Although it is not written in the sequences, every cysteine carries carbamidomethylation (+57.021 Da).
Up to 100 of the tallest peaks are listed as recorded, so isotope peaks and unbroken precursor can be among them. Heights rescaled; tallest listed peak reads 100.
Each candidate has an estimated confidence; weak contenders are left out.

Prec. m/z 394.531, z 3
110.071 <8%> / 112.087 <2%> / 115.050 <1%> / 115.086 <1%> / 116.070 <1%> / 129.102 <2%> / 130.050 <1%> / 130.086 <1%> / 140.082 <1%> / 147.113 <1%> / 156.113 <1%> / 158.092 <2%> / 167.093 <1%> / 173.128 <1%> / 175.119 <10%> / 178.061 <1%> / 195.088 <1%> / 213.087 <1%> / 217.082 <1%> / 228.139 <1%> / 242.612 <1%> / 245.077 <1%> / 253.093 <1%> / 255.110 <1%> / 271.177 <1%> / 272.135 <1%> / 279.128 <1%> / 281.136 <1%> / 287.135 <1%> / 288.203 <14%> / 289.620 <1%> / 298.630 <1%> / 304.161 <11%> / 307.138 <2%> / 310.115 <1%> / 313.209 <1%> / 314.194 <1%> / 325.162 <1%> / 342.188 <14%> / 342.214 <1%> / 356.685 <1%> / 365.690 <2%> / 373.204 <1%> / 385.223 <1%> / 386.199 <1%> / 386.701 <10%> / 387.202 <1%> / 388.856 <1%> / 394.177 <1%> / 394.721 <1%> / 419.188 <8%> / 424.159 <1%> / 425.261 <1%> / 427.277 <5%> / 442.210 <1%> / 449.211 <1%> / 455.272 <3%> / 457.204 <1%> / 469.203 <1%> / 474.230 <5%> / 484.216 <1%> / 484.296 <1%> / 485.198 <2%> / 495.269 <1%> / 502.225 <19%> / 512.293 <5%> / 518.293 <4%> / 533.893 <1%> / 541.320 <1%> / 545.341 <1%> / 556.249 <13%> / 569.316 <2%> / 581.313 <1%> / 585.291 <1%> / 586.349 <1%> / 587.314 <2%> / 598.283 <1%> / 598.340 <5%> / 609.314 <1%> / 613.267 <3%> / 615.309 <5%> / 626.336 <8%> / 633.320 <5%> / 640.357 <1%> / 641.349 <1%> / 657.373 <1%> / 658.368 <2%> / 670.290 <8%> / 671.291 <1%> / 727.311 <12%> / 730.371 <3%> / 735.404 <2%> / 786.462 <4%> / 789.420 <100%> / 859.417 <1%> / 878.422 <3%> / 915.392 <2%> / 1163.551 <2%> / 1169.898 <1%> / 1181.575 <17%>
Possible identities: {"RGAGLGGGHDER": "99%"}
Mods: none | Elemental formula: C46H76N20O17 | Theoretical neutral mass: 1180.5697 Da | Stretches of unproven order: R1-A3
Annotation: 1181.575 -> prec; 342.188 -> b4; 556.249 -> y4; 727.311 -> y7; 304.161 -> y2; 175.119 -> y1; 110.071 -> imm. H; 626.336 -> b8; 670.290 -> y6; 419.188 -> y3; 512.293 -> b6; 598.340 -> a8; 427.277 -> a5; 455.272 -> b5; 613.267 -> y5; 878.422 -> b10; 307.138 -> y5++; 158.092 -> y1-NH3; 569.316 -> b7; 112.087 -> imm. R-NH3; 314.194 -> a4; 484.296 -> a6; 541.320 -> a7; 671.291 -> y6 isotope; 388.856 -> prec-NH3+++; 609.314 -> b8-NH3; 495.269 -> b6-NH3; 325.162 -> b4-NH3; 287.135 -> y2-NH3; 228.139 -> b5++; 449.211 -> y9++; 310.115 -> int(GHD)

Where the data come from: Enzymatic digestion was performed using trypsin. Note that the instrument was Orbitrap Exploris 480.